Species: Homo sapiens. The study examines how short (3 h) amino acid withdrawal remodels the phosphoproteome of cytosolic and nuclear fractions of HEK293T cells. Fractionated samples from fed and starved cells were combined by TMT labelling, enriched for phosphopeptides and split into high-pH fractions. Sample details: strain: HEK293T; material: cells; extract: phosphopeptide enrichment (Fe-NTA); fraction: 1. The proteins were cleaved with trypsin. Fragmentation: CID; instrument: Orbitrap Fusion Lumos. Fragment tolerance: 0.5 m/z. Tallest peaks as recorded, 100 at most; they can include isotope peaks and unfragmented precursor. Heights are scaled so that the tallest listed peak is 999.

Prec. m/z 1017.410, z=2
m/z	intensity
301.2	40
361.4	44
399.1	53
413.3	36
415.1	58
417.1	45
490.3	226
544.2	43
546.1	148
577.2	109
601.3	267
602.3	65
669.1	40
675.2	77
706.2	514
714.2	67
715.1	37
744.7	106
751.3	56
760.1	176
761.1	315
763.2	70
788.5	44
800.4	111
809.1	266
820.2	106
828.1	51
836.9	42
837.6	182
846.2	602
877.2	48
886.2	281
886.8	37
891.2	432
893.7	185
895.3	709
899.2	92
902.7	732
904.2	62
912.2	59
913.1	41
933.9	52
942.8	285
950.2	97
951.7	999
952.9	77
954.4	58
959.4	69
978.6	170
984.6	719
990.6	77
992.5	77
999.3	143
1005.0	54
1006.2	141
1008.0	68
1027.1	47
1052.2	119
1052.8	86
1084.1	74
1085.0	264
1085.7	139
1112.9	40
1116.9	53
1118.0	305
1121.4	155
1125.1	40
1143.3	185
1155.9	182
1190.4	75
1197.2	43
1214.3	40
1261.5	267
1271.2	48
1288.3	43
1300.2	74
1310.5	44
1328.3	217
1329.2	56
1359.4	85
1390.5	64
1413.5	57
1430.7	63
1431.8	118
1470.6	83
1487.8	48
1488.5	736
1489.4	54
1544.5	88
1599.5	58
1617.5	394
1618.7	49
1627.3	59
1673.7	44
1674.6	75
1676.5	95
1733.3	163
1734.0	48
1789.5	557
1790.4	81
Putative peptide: [TMT6plex]-MESEGGADDS[Phospho]AEEGDLL [99%]
Modified residues: a TMT 6/10/11-plex tag on the N-terminus and phosphorylation on S10
Intensity explained: 35%
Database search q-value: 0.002
From protein: Heterogeneous nuclear ribonucleoproteins C1/C2 (HNRNPC, P07910)
Position in protein: 251-267
Observed mass: 2032.805 Da
Order not shown by the fragments: none
Matched peaks: 399.1 -> y4-H2O, 417.1 -> y4, 490.3 -> b2, 546.1 -> y5, 577.2 -> b3, 675.2 -> y6, 706.2 -> b4, 763.2 -> b5, 820.2 -> b6, 891.2 -> b7, 1006.2 -> b8, 1121.4 -> b9, 1143.3 -> y10, 1190.4 -> b10-H3PO4, 1214.3 -> y11, 1261.5 -> b11-H3PO4, 1288.3 -> b10, 1310.5 -> y13-H2O, 1328.3 -> y13, 1329.2 -> y13 M+1, 1359.4 -> b11 or y14-H3PO4, 1390.5 -> b12-H3PO4, 1470.6 -> b12-H2O, 1488.5 -> b12, 1489.4 -> b12 M+1, 1544.5 -> y15, 1599.5 -> b13-H2O, 1617.5 -> b13, 1618.7 -> b13 M+1, 1673.7 -> y16, 1674.6 -> b14, 1789.5 -> b15, 1790.4 -> b15 M+1